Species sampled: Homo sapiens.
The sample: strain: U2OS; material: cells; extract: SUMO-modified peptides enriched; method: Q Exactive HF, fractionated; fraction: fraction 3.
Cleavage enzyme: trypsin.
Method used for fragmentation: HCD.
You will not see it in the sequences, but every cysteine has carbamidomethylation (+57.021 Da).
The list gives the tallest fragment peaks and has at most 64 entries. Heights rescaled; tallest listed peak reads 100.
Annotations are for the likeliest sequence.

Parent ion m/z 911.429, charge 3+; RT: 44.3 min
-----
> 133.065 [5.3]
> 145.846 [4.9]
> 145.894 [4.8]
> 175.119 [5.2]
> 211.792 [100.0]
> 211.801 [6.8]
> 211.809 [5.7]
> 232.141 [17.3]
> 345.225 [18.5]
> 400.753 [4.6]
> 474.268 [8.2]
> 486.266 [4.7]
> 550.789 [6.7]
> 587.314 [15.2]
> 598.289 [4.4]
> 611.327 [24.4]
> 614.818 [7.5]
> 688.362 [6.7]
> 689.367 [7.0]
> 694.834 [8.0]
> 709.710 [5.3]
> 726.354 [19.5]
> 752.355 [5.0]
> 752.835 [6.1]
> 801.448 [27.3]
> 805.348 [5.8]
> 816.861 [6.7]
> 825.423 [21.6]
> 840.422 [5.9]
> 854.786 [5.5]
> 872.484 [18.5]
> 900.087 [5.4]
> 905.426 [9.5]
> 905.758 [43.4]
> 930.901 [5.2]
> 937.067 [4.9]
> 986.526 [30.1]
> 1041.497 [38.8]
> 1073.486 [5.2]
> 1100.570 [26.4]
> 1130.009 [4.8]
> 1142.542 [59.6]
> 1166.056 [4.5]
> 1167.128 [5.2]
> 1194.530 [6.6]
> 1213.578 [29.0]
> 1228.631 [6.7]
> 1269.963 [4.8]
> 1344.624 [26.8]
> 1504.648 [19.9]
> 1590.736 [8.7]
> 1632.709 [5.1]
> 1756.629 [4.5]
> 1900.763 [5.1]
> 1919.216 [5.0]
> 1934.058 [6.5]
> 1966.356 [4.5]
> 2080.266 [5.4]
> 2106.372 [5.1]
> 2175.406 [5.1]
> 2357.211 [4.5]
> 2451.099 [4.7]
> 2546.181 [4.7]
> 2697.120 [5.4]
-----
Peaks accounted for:
1142.542	y10
905.758	parent-NH3^3
1041.497	y9
986.526	b9
1213.578	y11
801.448	b7
1344.624	y12
1100.570	b10
611.327	y5
825.423	y7
1504.648	y13
726.354	y6
345.225	y3
872.484	b8
232.141	y2
587.314	b5
905.426	parent-H2O^3
1590.736	b14
474.268	y4
694.834	b12^2
614.818	b11^2
1228.631	b11
816.861	y14^2
688.362	b6
550.789	b10^2
1194.530	b21^2
752.835	y13^2
1073.486	y19^2
930.901	y16^2
175.119	y1
1632.709	y14
1130.009	b20^2
486.266	b4
598.289	y11-H2O^2
Best hit: SREITTLANNQCMATESVDHELGR (confidence 0.99)
Mods: only the fixed ones
Formula: C109H182N36O42S2
Theoretical neutral mass: 2731.2654 Da
Share of listed intensity explained: 69%